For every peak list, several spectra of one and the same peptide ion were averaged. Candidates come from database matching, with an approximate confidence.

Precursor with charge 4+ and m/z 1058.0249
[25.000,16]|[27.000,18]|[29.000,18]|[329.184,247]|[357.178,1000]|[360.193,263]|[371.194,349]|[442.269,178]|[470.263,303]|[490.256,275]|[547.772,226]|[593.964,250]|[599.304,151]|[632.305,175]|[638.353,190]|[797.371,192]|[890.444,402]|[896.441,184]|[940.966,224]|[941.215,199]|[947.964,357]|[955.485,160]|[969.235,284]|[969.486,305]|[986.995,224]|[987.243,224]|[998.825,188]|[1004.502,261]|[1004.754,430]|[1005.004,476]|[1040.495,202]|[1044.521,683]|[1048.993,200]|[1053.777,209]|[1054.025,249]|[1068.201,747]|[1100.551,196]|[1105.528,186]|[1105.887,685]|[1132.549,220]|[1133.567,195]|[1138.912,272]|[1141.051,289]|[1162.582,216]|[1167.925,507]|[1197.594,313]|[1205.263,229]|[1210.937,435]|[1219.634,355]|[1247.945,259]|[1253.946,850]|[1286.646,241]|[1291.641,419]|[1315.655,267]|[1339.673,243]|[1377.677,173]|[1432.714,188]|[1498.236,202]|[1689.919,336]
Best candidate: VDAAIEESVIAHMNELLIALSDDAELSREDRYTQQQR
Match probability: 90%
Also possible: none found
Modifications: none | Cleavages seen: 18 of 36 | Protein match: Uncharacterized protein YdcY (ydcY, P64455) | Location: 11-47 | Stretches of unproven order: V1-D2, M13-L17, S21-D22, A24-E29, R31-R37
Fragment annotation: y_7^2 490.256, y_8^2 547.772, y_14^2 890.444, y_14^3 593.964, y_15^2 947.964, y_15^3 632.305, y_17^2 1048.993, y_18^2 1105.528, y_19^2 1141.051, y_20^2 1197.594, y_25^3 998.825, y_26^3 1044.521, y_27^3 1068.201, y_28^3 1105.887, y_29^3 1138.912, y_30^3 1167.925, y_31^3 1210.937, y_32^3 1253.946, y_33^3 1291.641, y_35^4 1004.502, b_4 357.178, b_5 470.263, b_6 599.304, y_19-NH3^2 1132.549, b_8-H2O 797.371, b_9-H2O 896.441, a_4 329.184, a_5 442.269, parent-NH3^4 1053.777, int(DAAI) 371.194, y_35^4 13C 1004.754, y_35^4 13C2 1005.004, parent-NH3^4 13C 1054.025

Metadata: Sample source (organism): Escherichia coli. Frag. method: HCD.